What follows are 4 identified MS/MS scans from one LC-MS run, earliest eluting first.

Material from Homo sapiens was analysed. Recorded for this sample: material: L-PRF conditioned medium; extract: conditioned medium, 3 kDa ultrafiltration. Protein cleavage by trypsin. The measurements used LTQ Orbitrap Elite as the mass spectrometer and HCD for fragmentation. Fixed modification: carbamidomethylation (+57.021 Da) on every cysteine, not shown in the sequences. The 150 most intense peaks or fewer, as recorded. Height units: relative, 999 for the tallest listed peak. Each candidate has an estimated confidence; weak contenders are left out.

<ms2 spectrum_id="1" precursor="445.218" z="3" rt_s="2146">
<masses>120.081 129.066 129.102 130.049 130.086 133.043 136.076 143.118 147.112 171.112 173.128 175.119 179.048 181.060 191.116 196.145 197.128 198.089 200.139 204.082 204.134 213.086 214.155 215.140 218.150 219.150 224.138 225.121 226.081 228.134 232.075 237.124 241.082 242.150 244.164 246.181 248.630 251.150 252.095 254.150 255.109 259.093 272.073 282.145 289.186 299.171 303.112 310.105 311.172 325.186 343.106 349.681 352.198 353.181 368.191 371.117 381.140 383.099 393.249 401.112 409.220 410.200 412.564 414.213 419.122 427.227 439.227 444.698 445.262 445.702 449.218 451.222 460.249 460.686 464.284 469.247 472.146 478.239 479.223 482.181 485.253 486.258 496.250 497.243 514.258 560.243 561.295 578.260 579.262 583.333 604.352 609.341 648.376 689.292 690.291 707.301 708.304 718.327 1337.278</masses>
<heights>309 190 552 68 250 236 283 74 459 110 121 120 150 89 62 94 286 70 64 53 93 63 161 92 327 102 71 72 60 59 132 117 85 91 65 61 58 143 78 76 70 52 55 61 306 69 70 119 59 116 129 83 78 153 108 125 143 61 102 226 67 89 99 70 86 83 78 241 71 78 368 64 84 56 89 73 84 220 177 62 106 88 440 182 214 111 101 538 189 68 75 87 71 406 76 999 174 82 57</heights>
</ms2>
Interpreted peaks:
m/z 147.112: y1
m/z 218.150: y2
m/z 289.186: y3
m/z 449.218: y4
m/z 578.260: y5
m/z 707.301: y6
m/z 242.150: b2
m/z 299.171: b3
m/z 427.227: b5
m/z 514.258: b6
m/z 129.102: y1-H2O
m/z 130.086: y1-NH3
m/z 200.139: y2-H2O
m/z 560.243: y5-H2O
m/z 689.292: y6-H2O
m/z 224.138: b2-H2O
m/z 225.121: b2-NH3
m/z 282.145: b3-NH3
m/z 352.198: b4-H2O
m/z 353.181: b4-NH3
m/z 409.220: b5-H2O
m/z 410.200: b5-NH3
m/z 496.250: b6-H2O
m/z 609.341: b7-H2O
m/z 214.155: a2
m/z 129.066: internal-GA
m/z 143.118: internal-LG-CO
m/z 171.112: internal-LG
m/z 204.082: internal-CA-CO
m/z 232.075: internal-CA
m/z 241.082: internal-EE-H2O
m/z 259.093: internal-EE
m/z 303.112: internal-CAA
m/z 401.112: internal-EEC-H2O
m/z 419.122: internal-EEC
m/z 133.043: imm C(cam)
m/z 579.262: y5 isotope
m/z 690.291: y6-H2O isotope
m/z 708.304: y6 isotope
Suggested sequence: QLGAGSIEECAAK (firm, 99%)
Matched intensity: 56%

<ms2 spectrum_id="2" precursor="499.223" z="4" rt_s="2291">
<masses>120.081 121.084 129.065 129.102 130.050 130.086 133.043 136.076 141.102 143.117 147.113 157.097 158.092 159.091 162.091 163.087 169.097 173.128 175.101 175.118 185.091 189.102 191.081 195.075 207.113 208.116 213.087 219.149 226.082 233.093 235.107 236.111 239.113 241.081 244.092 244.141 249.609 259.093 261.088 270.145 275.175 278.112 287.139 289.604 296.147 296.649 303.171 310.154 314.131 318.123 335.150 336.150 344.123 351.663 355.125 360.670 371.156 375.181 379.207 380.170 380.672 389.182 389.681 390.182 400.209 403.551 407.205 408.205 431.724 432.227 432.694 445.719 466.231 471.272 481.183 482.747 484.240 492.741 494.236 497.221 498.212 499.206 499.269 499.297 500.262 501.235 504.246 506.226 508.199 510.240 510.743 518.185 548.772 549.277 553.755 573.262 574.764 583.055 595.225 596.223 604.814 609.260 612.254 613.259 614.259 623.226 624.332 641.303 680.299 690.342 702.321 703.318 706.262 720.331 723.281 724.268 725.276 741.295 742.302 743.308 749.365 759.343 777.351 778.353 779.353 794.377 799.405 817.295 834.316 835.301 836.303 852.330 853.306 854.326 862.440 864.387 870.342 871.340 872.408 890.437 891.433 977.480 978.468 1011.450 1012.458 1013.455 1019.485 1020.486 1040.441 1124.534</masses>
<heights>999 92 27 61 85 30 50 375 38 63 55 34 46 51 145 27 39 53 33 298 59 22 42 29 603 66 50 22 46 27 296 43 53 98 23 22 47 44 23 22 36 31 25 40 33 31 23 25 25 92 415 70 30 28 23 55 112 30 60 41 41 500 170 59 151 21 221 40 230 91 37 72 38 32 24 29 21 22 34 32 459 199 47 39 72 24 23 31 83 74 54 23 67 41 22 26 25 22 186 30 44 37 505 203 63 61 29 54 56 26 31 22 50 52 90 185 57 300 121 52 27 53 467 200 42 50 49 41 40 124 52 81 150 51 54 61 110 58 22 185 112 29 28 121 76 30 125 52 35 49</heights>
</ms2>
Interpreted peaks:
m/z 175.118: y1
m/z 335.150: y2
m/z 249.609: y3²⁺
m/z 612.254: y4
m/z 741.295: y5
m/z 371.156: y5²⁺
m/z 870.342: y6
m/z 1040.441: y8
m/z 235.107: b2
m/z 504.246: b5
m/z 641.303: b6
m/z 1011.450: b10
m/z 506.226: b10²⁺
m/z 1124.534: b11
m/z 158.092: y1-NH3
m/z 318.123: y2-NH3
m/z 481.183: y3-NH3
m/z 595.225: y4-NH3
m/z 723.281: y5-H2O
m/z 724.268: y5-NH3
m/z 852.330: y6-H2O
m/z 853.306: y6-NH3
m/z 497.221: b10-H2O²⁺
m/z 207.113: a2
m/z 141.102: internal-PA-CO
m/z 157.097: internal-SP-CO
m/z 169.097: internal-PA
m/z 185.091: internal-SP
m/z 226.082: internal-EN-H2O
m/z 239.113: internal-TH
m/z 241.081: internal-EE-H2O
m/z 244.092: internal-EN
m/z 259.093: internal-EE
m/z 270.145: internal-PAT
m/z 278.112: internal-NY
m/z 314.131: internal-PSE
m/z 407.205: internal-PATH
m/z 484.240: internal-PSEGL
m/z 120.081: imm F
m/z 133.043: imm C(cam)
m/z 136.076: imm Y
m/z 121.084: imm F isotope
m/z 208.116: a2 isotope
m/z 236.111: b2 isotope
m/z 336.150: y2 isotope
m/z 408.205: internal-PATH isotope
m/z 596.223: y4-NH3 isotope
m/z 613.259: y4 isotope
m/z 614.259: y4 2nd isotope
m/z 725.276: y5-NH3 isotope
m/z 742.302: y5 isotope
m/z 743.308: y5 2nd isotope
m/z 871.340: y6 isotope
m/z 1012.458: b10 isotope
m/z 1013.455: b10 2nd isotope
Suggested sequence: FSPATHPSEGLEENYCR (firm, 99%)
Matched intensity: 52%

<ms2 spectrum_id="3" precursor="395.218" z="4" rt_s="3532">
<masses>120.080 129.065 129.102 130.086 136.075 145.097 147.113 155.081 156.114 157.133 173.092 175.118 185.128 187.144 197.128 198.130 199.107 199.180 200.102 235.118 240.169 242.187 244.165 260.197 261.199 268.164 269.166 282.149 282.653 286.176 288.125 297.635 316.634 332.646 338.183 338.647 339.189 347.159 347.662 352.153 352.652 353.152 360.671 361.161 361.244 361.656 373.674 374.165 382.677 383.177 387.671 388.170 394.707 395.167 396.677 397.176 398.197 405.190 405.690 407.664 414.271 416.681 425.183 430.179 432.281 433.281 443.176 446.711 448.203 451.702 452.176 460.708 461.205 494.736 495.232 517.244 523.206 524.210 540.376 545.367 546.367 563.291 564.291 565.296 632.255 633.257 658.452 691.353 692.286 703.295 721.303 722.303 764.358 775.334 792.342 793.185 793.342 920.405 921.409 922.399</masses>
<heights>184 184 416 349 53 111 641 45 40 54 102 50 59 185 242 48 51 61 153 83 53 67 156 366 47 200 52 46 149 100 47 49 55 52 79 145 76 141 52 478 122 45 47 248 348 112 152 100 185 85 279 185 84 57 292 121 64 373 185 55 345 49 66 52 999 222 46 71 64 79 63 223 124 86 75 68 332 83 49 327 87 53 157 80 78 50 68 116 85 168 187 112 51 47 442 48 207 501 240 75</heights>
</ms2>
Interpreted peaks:
m/z 147.113: y1
m/z 260.197: y2
m/z 361.244: y3
m/z 432.281: y4
m/z 545.367: y5
m/z 658.452: y6
m/z 129.065: b2
m/z 523.206: b5
m/z 721.303: b7
m/z 361.161: b7²⁺
m/z 792.342: b8
m/z 920.405: b9
m/z 460.708: b9²⁺
m/z 517.244: b10²⁺
m/z 129.102: y1-H2O
m/z 130.086: y1-NH3
m/z 242.187: y2-H2O
m/z 414.271: y4-H2O
m/z 703.295: b7-H2O
m/z 352.153: b7-H2O²⁺
m/z 387.671: b8-H2O²⁺
m/z 451.702: b9-H2O²⁺
m/z 145.097: internal-TA-CO
m/z 155.081: internal-GP
m/z 157.133: internal-IA-CO
m/z 173.092: internal-TA
m/z 185.128: internal-IA
m/z 199.107: internal-PT
m/z 200.102: internal-AQ
m/z 235.118: internal-PH
m/z 268.164: internal-IAT-H2O
m/z 286.176: internal-IAT
m/z 261.199: y2 isotope
m/z 269.166: internal-IAT-H2O isotope
m/z 352.652: b7-H2O²⁺ isotope
m/z 353.152: b7-H2O²⁺ 2nd isotope
m/z 388.170: b8-H2O²⁺ isotope
m/z 433.281: y4 isotope
m/z 461.205: b9²⁺ isotope
m/z 524.210: b5 isotope
m/z 546.367: y5 isotope
m/z 722.303: b7 isotope
m/z 793.342: b8 isotope
m/z 921.409: b9 isotope
Suggested sequence: AGPHCPTAQLIATLK (firm, 99%)
Matched intensity: 64%

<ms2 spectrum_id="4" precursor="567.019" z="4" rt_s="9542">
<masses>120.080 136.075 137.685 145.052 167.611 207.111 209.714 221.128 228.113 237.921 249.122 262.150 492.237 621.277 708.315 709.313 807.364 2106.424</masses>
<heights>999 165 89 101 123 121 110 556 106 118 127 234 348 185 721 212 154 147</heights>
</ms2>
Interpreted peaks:
m/z 262.150: y2
m/z 492.237: y4
m/z 621.277: y5
m/z 708.315: y6
m/z 249.122: b2
m/z 221.128: a2
m/z 120.080: imm F
m/z 709.313: y6 isotope
Suggested sequence: TFPGFFSPMLGEFVSETESR (good, 90%)
Matched intensity: 73%